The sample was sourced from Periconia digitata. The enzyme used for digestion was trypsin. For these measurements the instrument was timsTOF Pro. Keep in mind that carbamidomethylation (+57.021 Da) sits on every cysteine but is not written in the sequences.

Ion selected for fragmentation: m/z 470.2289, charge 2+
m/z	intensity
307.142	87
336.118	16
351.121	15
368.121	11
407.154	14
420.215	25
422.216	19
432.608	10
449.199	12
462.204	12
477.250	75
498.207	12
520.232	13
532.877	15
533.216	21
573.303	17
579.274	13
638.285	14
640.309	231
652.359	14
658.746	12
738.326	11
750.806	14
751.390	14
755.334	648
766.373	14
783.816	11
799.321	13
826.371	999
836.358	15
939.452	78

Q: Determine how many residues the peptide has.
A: The peptide is 8 residues long.

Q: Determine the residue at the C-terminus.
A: It is lysine (K).

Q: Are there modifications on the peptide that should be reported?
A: No, there is none to report.

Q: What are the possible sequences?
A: IADYGLCK (confident, 99%)

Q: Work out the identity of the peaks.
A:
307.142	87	y2+
336.118	16	internal DYG
351.121	15	?
368.121	11	?
407.154	14	internal ADYG
420.215	25	?
422.216	19	?
432.608	10	?
449.199	12	internal DYGL
462.204	12	?
477.250	75	y4+
498.207	12	?
520.232	13	b5+
532.877	15	?
533.216	21	?
573.303	17	?
579.274	13	?
638.285	14	?
640.309	231	y5+
652.359	14	?
658.746	12	?
738.326	11	?
750.806	14	?
751.390	14	?
755.334	648	y6+
766.373	14	?
783.816	11	?
799.321	13	?
826.371	999	y7+
836.358	15	?
939.452	78	prec+

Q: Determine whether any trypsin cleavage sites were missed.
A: Missed cleavages: none.

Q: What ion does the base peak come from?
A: At m/z 826.371 the ion is y7+, which denotes the last 7 residues (ADYGLCK), charge 1+.

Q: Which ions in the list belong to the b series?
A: b5.

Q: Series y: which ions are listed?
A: y2, y4, y5, y6 and y7.